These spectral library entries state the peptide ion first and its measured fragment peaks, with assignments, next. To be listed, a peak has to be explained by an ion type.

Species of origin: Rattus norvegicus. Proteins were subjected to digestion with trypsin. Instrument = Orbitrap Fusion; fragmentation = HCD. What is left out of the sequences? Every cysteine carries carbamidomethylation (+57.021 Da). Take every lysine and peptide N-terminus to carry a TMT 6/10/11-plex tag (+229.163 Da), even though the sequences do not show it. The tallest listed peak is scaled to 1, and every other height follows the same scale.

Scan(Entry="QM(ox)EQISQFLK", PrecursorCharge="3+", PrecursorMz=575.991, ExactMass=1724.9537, peaks={
    120.08: (0.320, "imm F"),
    230.17: (0.829, "cleaved tag"),
    358.23: (0.077, "b1"),
    376.28: (1.000, "y1"),
    489.36: (0.147, "y2"),
    634.31: (0.097, "b3"),
    762.36: (0.076, "b4")
})
Posterior probability: 99%

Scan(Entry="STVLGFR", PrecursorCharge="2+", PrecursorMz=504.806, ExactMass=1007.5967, peaks={
    120.08: (0.624, "imm F"),
    158.09: (0.311, "y1-NH3"),
    175.12: (0.687, "y1"),
    230.17: (0.497, "cleaved tag"),
    289.21: (0.106, "a1"),
    305.16: (0.212, "y2-NH3"),
    317.20: (0.171, "b1"),
    322.19: (0.067, "y2"),
    362.18: (0.258, "y3-NH3"),
    379.21: (0.119, "y3"),
    390.26: (0.097, "a2"),
    400.24: (0.082, "b2-H2O"),
    418.25: (0.567, "b2"),
    475.27: (0.219, "y4-NH3"),
    489.32: (0.356, "a3"),
    492.29: (0.154, "y4"),
    495.80: (0.107, "p-H2O²⁺"),
    499.31: (0.104, "b3-H2O"),
    517.32: (1.000, "b3"),
    591.36: (0.124, "y5"),
    602.41: (0.075, "a4"),
    630.40: (0.465, "b4"),
    687.42: (0.877, "b5"),
    692.41: (0.214, "y6")
})
Posterior probability: 99%

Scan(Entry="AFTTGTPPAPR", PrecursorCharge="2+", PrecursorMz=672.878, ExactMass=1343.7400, peaks={
    175.12: (0.172, "y1"),
    195.11: (0.121, "PP internal"),
    230.17: (1.000, "cleaved tag"),
    255.14: (0.457, "y2-NH3"),
    266.15: (0.327, "PPA internal"),
    272.17: (0.199, "y2"),
    273.21: (0.293, "a1"),
    301.21: (0.396, "b1"),
    420.28: (0.110, "a2"),
    423.23: (0.094, "y4-NH3"),
    448.28: (0.269, "b2"),
    520.29: (0.548, "y5-NH3"),
    537.31: (0.517, "y5"),
    549.32: (0.187, "b3"),
    650.37: (0.151, "b4"),
    695.38: (0.087, "y7"),
    707.39: (0.359, "b5"),
    780.44: (0.321, "a6"),
    790.43: (0.185, "b6-H2O"),
    796.43: (0.115, "y8"),
    808.44: (0.401, "b6"),
    897.48: (0.151, "y9"),
    1044.55: (0.220, "y10")
})
Posterior probability: 99%

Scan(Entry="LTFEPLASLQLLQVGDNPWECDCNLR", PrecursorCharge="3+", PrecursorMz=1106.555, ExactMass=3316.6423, peaks={
    173.13: (0.103, "SL-CO internal"),
    175.12: (0.126, "y1"),
    183.11: (0.048, "SL-H2O internal"),
    201.12: (0.044, "SL internal"),
    230.17: (0.126, "cleaved tag"),
    242.15: (0.116, "LQ internal"),
    256.14: (0.064, "PW-CO internal"),
    282.18: (0.053, "PLA internal"),
    284.14: (0.066, "PW internal"),
    288.20: (0.045, "y2"),
    315.26: (0.054, "a1"),
    343.25: (0.095, "b1"),
    355.23: (0.043, "LQL internal"),
    413.18: (0.045, "PWE internal"),
    444.30: (0.144, "b2"),
    562.28: (0.233, "y4"),
    563.38: (0.051, "a3"),
    591.37: (0.180, "b3"),
    677.30: (0.042, "y5"),
    692.42: (0.107, "a4"),
    720.41: (1.000, "b4"),
    817.47: (0.092, "b5"),
    837.33: (0.089, "y6"),
    902.56: (0.081, "a6"),
    930.55: (0.204, "b6"),
    966.38: (0.053, "y7"),
    1001.59: (0.162, "b7"),
    1070.61: (0.249, "b8-H2O"),
    1088.62: (0.140, "b8"),
    1249.51: (0.113, "y9"),
    1363.55: (0.051, "y10"),
    1364.56: (0.052, "y10 isotope")
})
Posterior probability: 99%

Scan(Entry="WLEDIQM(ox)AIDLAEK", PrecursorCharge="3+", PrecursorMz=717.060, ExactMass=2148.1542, peaks={
    230.17: (0.298, "cleaved tag"),
    376.28: (0.370, "y1"),
    416.25: (0.088, "b1"),
    487.31: (0.042, "y2-H2O"),
    505.32: (0.308, "y2"),
    529.33: (0.134, "b2"),
    576.36: (0.387, "y3"),
    658.38: (0.140, "b3"),
    689.44: (0.172, "y4"),
    773.40: (1.000, "b4"),
    804.47: (0.259, "y5"),
    886.49: (0.313, "b5"),
    917.55: (0.082, "y6"),
    1014.55: (0.252, "b6")
})
Posterior probability: 99%